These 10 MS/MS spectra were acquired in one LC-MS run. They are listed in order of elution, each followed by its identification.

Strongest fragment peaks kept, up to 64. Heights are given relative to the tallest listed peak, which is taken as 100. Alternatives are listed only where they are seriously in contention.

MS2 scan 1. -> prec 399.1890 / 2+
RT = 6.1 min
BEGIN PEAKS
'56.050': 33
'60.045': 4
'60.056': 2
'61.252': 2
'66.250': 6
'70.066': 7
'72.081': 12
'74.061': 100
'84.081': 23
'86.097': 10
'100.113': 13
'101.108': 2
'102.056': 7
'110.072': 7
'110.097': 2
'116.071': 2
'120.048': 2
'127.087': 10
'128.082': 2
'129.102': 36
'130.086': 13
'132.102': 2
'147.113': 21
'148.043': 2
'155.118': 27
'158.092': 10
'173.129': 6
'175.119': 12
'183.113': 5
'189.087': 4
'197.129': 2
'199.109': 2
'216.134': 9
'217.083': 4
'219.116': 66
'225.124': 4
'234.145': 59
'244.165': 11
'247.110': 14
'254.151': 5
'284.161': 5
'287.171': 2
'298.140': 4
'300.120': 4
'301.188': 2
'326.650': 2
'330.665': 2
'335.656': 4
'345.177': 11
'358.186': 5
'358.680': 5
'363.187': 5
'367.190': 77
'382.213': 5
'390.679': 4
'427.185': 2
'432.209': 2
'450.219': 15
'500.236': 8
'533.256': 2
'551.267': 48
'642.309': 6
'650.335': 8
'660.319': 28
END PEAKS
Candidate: M(ox)VTSESK, 99%
Matched peaks: 60.045 = imm S | 72.081 = imm V | 74.061 = imm T | 84.081 = imm K-NH3 | 101.108 = imm K | 102.056 = imm E | 120.048 = a1 | 129.102 = y1-H2O | 130.086 = y1-NH3 | 147.113 = y1 | 183.113 = b2-CH4SO | 216.134 = y2-H2O | 219.116 = a2 | 234.145 = y2 | 247.110 = b2 | 284.161 = b3-CH4SO | 345.177 = y3-H2O | 363.187 = y3 | 367.190 = parent-CH4SO++ | 390.679 = parent-NH3++ | 432.209 = y4-H2O | 450.219 = y4 | 500.236 = b5-CH4SO | 533.256 = y5-H2O | 551.267 = y5 | 650.335 = y6

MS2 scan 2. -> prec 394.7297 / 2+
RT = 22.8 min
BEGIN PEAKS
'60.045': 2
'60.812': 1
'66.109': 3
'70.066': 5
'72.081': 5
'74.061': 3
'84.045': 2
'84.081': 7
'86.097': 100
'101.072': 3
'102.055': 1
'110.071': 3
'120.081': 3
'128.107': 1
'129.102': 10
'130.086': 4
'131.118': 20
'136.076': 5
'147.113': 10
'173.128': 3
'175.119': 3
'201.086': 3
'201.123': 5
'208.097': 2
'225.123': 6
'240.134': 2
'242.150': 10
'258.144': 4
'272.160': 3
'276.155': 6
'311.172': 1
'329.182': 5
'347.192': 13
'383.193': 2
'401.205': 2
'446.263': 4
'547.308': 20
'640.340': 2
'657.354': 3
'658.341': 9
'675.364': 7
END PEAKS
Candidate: LQTVAEK, 99%
Matched peaks: 72.081 = imm V | 74.061 = imm T | 84.045 = imm E-H2O | 84.081 = imm K-NH3 | 86.097 = imm L/I | 101.072 = imm Q | 102.055 = imm E | 129.102 = y1-H2O | 130.086 = y1-NH3 | 147.113 = y1 | 173.128 = internal-TV-CO | 201.086 = internal-AE | 201.123 = internal-TV | 225.123 = b2-NH3 | 242.150 = b2 | 258.144 = y2-H2O | 272.160 = internal-TVA | 276.155 = y2 | 329.182 = y3-H2O | 347.192 = y3 | 401.205 = internal-TVAE | 446.263 = y4 | 547.308 = y5 | 657.354 = y6-H2O | 658.341 = y6-NH3 | 675.364 = y6

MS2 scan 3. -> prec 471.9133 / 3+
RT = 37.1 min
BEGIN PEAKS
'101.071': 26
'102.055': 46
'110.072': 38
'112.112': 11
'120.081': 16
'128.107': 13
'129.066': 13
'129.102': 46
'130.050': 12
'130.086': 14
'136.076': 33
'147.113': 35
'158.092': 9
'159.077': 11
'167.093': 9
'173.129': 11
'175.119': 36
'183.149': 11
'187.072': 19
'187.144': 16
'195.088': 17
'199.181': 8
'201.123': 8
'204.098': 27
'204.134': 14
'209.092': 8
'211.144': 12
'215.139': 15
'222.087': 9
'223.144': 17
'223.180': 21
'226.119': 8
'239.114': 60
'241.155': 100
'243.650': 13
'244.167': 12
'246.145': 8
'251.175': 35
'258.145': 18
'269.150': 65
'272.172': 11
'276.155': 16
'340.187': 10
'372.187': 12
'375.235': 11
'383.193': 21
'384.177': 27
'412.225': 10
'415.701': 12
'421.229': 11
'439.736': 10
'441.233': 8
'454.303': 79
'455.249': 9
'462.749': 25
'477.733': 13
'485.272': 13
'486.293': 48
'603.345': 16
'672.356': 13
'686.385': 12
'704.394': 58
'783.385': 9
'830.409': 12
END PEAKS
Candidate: NKELEQGEPLEK, 90%
Matched peaks: 101.071 = imm Q | 102.055 = imm E | 129.102 = y1-H2O | 130.086 = y1-NH3 | 147.113 = y1 | 226.119 = b2-NH3 | 243.650 = y4++ | 258.145 = y2-H2O | 276.155 = y2 | 372.187 = b3 | 485.272 = b4 | 486.293 = y4 | 672.356 = y6 | 783.385 = y7-NH3

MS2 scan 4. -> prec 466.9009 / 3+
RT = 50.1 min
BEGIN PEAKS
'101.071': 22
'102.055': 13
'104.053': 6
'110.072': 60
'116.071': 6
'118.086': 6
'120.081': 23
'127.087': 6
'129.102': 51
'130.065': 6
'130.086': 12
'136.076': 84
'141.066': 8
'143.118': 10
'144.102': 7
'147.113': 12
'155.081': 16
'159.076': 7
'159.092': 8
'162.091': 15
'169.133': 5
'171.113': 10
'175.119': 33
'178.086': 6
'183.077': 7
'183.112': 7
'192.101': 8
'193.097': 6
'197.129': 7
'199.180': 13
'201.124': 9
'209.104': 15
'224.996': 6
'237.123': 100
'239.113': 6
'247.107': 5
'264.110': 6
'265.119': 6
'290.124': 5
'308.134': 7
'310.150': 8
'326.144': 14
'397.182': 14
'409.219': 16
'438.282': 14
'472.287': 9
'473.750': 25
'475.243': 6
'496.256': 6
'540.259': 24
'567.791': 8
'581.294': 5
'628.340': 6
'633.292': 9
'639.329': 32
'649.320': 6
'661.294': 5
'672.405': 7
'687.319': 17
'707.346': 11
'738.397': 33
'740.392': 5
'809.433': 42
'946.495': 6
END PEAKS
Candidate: TYSTHAVVMYAR, 99%
Matched peaks: 104.053 = imm M | 110.072 = imm H | 136.076 = imm Y | 143.118 = internal-AV-CO | 171.113 = internal-AV | 175.119 = y1 | 209.104 = internal-HA | 237.123 = a2 | 239.113 = internal-TH | 247.107 = b2-H2O | 265.119 = b2 | 308.134 = internal-STH-H2O | 310.150 = internal-THA | 326.144 = internal-STH | 397.182 = internal-STHA | 409.219 = y3 | 473.750 = y8++ | 540.259 = y4 | 567.791 = y10++ | 639.329 = y5 | 649.320 = y11++ | 661.294 = b6 | 738.397 = y6 | 809.433 = y7 | 946.495 = y8

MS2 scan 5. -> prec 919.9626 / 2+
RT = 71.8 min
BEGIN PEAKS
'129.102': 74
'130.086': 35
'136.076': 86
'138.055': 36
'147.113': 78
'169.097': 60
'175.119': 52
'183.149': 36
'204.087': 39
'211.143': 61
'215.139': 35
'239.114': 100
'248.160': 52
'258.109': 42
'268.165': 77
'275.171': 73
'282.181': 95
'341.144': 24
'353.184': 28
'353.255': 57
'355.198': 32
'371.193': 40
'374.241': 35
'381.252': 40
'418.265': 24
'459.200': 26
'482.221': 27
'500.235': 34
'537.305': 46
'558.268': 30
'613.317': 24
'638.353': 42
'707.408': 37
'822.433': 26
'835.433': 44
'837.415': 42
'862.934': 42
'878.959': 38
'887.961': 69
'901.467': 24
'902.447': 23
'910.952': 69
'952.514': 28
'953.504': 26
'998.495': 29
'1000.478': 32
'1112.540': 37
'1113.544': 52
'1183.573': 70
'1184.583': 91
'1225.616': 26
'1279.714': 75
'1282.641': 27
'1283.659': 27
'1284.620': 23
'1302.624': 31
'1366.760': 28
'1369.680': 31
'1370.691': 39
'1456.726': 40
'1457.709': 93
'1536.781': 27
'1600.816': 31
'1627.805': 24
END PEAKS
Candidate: HTGYVM(ox)AQIDGLYVGAK, 99%
Matched peaks: 129.102 = y1-H2O | 130.086 = y1-NH3 | 136.076 = imm Y | 147.113 = y1 | 239.114 = b2 | 275.171 = y3 | 374.241 = y4 | 459.200 = b4 | 500.235 = b9-H2O++ | 537.305 = y5 | 558.268 = b5 | 707.408 = y7 | 822.433 = y8 | 887.961 = parent-CH4SO++ | 910.952 = parent-H2O++ | 1302.624 = b12 | 1600.816 = y15

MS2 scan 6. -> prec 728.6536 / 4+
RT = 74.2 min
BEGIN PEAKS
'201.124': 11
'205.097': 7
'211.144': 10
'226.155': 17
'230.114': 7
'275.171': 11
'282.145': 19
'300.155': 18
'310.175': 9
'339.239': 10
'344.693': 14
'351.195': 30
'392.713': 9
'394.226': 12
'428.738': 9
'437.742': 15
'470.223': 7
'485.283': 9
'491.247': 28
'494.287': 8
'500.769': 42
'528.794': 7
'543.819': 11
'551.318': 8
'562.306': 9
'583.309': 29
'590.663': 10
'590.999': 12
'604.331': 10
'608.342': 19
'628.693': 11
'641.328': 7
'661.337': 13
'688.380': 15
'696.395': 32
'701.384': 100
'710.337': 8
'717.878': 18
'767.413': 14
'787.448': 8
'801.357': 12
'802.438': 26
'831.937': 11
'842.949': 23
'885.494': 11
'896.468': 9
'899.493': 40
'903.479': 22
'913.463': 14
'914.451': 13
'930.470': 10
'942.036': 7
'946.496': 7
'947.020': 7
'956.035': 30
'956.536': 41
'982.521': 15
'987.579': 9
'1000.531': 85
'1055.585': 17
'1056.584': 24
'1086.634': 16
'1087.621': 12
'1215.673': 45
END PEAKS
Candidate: KPLPDHVSIVEPKDEILPTTPISEQK via the M+1 peak, 90%
Matched peaks: 201.124 = internal-SI | 211.144 = internal-PL | 226.155 = b2 | 275.171 = y2 | 282.145 = internal-PTT-H2O | 300.155 = internal-PTT | 339.239 = b3 | 344.693 = b6++ | 351.195 = y6++ | 392.713 = y7-H2O++ | 394.226 = b7++ | 428.738 = b8-H2O++ | 437.742 = b8++ | 470.223 = internal-EPKD | 485.283 = b9-H2O++ | 491.247 = y4 | 494.287 = b9++ | 500.769 = y9++ | 543.819 = b10++ | 551.318 = b5 | 562.306 = b15+++ | 583.309 = internal-PKDEI | 604.331 = y5 | 608.342 = b11++ | 688.380 = b6 | 696.395 = internal-PKDEIL | 701.384 = y6 | 787.448 = b7 | 802.438 = y7 | 842.949 = b15++ | 899.493 = b16++ | 903.479 = y8 | 956.035 = b17++ | 956.536 = b17++ M+1 | 982.521 = y9-H2O | 1000.531 = y9 | 1086.634 = b10 | 1215.673 = b11

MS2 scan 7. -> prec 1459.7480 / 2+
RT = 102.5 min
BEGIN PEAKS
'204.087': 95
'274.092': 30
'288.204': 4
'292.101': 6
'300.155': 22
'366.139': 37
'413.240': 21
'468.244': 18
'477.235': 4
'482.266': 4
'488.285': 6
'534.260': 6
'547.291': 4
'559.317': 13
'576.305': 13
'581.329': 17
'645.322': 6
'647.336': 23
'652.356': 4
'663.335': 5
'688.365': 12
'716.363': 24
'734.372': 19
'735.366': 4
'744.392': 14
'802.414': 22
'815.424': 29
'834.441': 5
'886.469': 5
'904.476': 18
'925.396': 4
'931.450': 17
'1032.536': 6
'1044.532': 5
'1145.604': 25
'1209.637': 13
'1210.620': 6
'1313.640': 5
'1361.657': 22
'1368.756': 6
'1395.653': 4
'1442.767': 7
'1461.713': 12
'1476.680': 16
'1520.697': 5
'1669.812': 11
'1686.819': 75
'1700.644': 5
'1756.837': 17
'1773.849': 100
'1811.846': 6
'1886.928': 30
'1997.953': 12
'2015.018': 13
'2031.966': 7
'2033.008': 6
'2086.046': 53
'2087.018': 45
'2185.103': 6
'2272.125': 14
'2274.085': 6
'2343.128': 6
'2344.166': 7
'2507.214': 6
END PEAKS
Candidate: AVEIYASVAQLSPLDSETLENEANNIK, 99%
Matched peaks: 300.155 = b3 | 413.240 = b4 | 477.235 = internal-EIYA | 488.285 = y4 | 559.317 = y5 | 576.305 = b5 | 647.336 = b6 | 688.365 = y6 | 716.363 = b7-H2O | 734.372 = b7 | 802.414 = y7 | 815.424 = b8-H2O | 886.469 = b9-H2O | 904.476 = b9 | 931.450 = y8 | 1032.536 = b10 | 1044.532 = y9 | 1145.604 = b11 | 1361.657 = y12 | 1442.767 = b14 | 1476.680 = y13 | 1669.812 = y15-NH3 | 1686.819 = y15 | 1756.837 = b17-NH3 | 1773.849 = y16 | 1886.928 = y17 | 1997.953 = y18-NH3 | 2015.018 = y18 | 2086.046 = y19 | 2185.103 = y20 | 2272.125 = y21

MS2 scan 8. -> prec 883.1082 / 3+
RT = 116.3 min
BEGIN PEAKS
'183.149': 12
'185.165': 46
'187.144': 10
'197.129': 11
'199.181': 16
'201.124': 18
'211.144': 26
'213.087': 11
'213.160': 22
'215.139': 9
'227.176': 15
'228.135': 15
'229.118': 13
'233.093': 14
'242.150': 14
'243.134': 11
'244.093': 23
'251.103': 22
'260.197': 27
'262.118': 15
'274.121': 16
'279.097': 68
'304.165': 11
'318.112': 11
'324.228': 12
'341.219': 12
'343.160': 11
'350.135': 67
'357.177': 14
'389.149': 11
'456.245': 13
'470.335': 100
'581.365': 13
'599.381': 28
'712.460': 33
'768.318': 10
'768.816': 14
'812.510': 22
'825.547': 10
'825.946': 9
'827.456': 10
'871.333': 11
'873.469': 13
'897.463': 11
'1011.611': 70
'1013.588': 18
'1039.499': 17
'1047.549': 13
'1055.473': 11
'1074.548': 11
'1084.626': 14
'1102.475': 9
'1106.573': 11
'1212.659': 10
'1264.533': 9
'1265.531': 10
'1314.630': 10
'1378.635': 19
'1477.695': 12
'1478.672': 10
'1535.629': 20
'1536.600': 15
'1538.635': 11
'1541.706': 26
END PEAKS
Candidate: IVQDIFNYIYSM(ox)DENLEFHIK, 90%
Matched peaks: 185.165 = a2 | 213.160 = b2 | 260.197 = y2 | 341.219 = b3 | 456.245 = b4 | 1314.630 = y11-CH4SO | 1378.635 = y11 | 1477.695 = y12-CH4SO | 1541.706 = y12

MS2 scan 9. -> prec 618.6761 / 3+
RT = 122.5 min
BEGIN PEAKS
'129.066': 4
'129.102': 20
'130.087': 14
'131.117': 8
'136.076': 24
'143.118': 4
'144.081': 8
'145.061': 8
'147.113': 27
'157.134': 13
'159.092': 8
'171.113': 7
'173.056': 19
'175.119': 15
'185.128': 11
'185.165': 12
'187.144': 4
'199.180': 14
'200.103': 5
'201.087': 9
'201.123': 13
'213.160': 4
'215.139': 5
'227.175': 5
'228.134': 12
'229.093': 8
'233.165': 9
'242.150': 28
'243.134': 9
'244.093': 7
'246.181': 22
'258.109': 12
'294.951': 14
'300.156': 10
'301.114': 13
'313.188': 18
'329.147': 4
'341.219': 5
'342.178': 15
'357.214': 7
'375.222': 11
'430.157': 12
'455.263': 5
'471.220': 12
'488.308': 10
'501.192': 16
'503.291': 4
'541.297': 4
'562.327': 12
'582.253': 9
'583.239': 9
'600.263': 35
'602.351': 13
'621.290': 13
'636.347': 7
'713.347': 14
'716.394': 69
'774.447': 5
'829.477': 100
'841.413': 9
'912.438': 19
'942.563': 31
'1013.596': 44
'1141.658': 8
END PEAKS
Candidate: GDQEAVLQAILNNLEVK, 99%
Matched peaks: 129.102 = y1-H2O | 130.087 = y1-NH3 | 143.118 = internal-AV-CO | 145.061 = a2 | 147.113 = y1 | 157.134 = internal-AI-CO | 171.113 = internal-AV | 173.056 = b2 | 185.128 = internal-AI | 185.165 = internal-VL-CO | 199.180 = internal-IL-CO | 200.103 = internal-QA | 201.087 = internal-EA | 213.160 = internal-VL | 215.139 = internal-LE-CO | 227.175 = internal-IL | 228.134 = internal-LN | 229.093 = internal-NN | 242.150 = internal-LQ | 243.134 = internal-LE | 244.093 = internal-DQ | 246.181 = y2 | 258.109 = internal-QE | 300.156 = internal-EAV | 301.114 = b3 | 313.188 = internal-LQA | 329.147 = internal-QEA | 341.219 = internal-VLQ | 342.178 = internal-LNN | 357.214 = y3-H2O | 375.222 = y3 | 430.157 = b4 | 455.263 = internal-ILNN | 471.220 = internal-NNLE | 488.308 = y4 | 501.192 = b5 | 562.327 = y10-H2O++ | 582.253 = b6-H2O | 583.239 = b6-NH3 | 600.263 = b6 | 602.351 = y5 | 713.347 = b7 | 716.394 = y6 | 829.477 = y7 | 841.413 = b8 | 912.438 = b9 | 942.563 = y8 | 1013.596 = y9 | 1141.658 = y10

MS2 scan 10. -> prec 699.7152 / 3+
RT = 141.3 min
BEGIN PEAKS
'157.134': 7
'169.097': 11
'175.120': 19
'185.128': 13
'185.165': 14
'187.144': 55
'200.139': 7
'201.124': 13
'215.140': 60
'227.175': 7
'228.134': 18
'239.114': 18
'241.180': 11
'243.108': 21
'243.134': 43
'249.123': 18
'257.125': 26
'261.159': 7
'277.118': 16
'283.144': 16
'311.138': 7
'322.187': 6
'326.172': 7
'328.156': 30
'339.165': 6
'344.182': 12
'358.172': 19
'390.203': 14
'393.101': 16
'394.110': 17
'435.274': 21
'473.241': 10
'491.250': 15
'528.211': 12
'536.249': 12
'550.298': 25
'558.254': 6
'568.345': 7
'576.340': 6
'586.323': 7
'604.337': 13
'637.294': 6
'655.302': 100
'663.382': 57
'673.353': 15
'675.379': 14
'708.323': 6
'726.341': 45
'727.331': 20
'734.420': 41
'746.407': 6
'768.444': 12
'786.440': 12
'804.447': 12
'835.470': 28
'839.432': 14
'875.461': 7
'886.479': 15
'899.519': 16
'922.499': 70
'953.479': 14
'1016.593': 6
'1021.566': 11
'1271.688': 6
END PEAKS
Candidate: LETFLSLLVQNLAPAETHT, 99%
Matched peaks: 157.134 = internal-LA-CO | 169.097 = internal-AP | 185.128 = internal-LA | 200.139 = internal-VQ-CO | 201.124 = internal-LS | 215.140 = a2 | 227.175 = internal-LL | 228.134 = internal-VQ | 239.114 = y2-H2O | 243.108 = internal-QN | 243.134 = b2 | 249.123 = internal-TF | 257.125 = y2 | 261.159 = internal-FL | 326.172 = b3-H2O | 328.156 = y6++ | 344.182 = b3 | 358.172 = y3 | 473.241 = b4-H2O | 491.250 = b4 | 536.249 = internal-PAETH | 558.254 = y5 | 576.340 = a5 | 586.323 = b5-H2O | 604.337 = b5 | 637.294 = y6-H2O | 655.302 = y6 | 673.353 = b6-H2O | 708.323 = y7-H2O | 726.341 = y7 | 786.440 = b7-H2O | 804.447 = b7 | 839.432 = y8 | 899.519 = b8-H2O | 953.479 = y9 | 1016.593 = b9

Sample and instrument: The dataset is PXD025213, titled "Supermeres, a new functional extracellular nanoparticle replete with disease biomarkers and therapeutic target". organism=Homo sapiens. Peptides were produced with trypsin as the protease. Instrument: Q Exactive Plus (fragmentation by HCD).